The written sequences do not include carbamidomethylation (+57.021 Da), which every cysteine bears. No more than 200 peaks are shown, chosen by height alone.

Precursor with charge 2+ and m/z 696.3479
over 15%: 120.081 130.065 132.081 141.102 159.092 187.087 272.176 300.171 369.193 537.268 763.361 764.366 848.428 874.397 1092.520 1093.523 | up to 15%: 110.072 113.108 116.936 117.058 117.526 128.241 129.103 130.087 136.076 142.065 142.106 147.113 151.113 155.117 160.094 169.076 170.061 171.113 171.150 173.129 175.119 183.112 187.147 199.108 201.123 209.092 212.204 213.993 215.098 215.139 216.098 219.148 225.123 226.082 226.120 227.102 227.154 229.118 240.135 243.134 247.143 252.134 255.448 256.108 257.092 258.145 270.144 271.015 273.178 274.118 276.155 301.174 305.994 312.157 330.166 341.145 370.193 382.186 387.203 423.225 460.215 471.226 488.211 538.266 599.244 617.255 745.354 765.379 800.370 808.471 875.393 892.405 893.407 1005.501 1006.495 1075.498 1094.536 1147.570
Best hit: IWSLEPENFEK (confidence 99%)
Modified residues: none; Molecular formula: C65H94N14O20; Theoretical neutral mass: 1390.6769 Da; Matched intensity: 65%; Protein's organism: Homo sapiens; Measured neutral mass: 1390.681 Da; Order taken from the database: I1-W2, P6-E7
Peak assignments:
ion	m/z
F immonium	120.081
y1-H2O	129.103
y1-NH3	130.087
y1	147.113
W immonium	159.092
W immonium iso1	160.094
SL-CO internal	173.129
SL-H2O internal	183.112
EP-CO internal	199.108
SL internal	201.123
EP-H2O internal	209.092
LE-CO internal	215.139
LE-H2O internal	225.123
EP internal	227.102
LE internal	243.134
WS-H2O internal	256.108
y2-H2O	258.145
a2	272.176
a2 iso1	273.178
WS internal	274.118
y2	276.155
b2	300.171
b2 iso1	301.174
SLE-H2O internal	312.157
SLE internal	330.166
PEN internal	341.145
b3-H2O	369.193
b3-H2O iso1	370.193
y6^2	382.186
b3	387.203
y3	423.225
PENF internal	488.211
y4	537.268
PENFE internal	617.255
y6-H2O	745.354
y6	763.361
y6 iso1	764.366
y7-H2O	874.397
y7-H2O iso1	875.393
y7	892.405
y7 iso1	893.407
y9-NH3	1075.498
y9	1092.520
y9 iso1	1093.523
y9 iso2	1094.536

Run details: Sampled organism(s): Homo sapiens. Fragmentation: HCD.